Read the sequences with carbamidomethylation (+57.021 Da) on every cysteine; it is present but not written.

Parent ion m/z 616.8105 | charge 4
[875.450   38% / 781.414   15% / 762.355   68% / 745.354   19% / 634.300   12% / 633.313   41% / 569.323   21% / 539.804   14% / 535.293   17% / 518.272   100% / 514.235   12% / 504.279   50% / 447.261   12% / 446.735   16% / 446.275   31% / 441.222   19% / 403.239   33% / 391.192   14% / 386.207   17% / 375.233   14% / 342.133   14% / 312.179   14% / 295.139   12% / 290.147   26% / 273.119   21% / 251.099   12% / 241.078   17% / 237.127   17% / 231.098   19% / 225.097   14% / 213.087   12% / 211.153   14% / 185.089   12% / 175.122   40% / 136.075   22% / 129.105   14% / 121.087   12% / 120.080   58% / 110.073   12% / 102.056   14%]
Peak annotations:
  175.122 y1
  290.147 y2
  504.279 y4
  633.313 y5
  762.355 y6
  875.450 y7
  403.239 b3
  518.272 b4
  273.119 y2-NH3
  386.207 y3-NH3
  120.080 b2-NH3^2+
  213.087 ET-H2O internal
  231.098 ET internal
  102.056 immonium E
  136.075 immonium Y
Candidate: RVFDKYM(ox)TISGFQIEETIDR
Confidence: probable, 90%
PTMs: oxidation on M7 | Chemical formula: C109H170N28O35S | Calculated mass: 2463.2104 Da | Mass error: +1.0 ppm | Intensity explained: 59% | Bonds covered: 8 of 19 | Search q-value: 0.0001 | From protein: Annexin (ANXA5, G1TED6) | Residues: 208-227 | Taxon: Oryctolagus cuniculus | Precursor neutral mass: 2463.213 Da

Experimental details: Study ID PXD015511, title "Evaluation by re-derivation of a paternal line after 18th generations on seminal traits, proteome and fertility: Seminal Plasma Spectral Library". Sample: Oryctolagus cuniculus. Sample details: strain: paternal line R; material: seminal plasma; extract: 1D SDS-PAGE gel slices, in-gel trypsin digest. Digestion was done with trypsin. Instrument: TripleTOF 5600.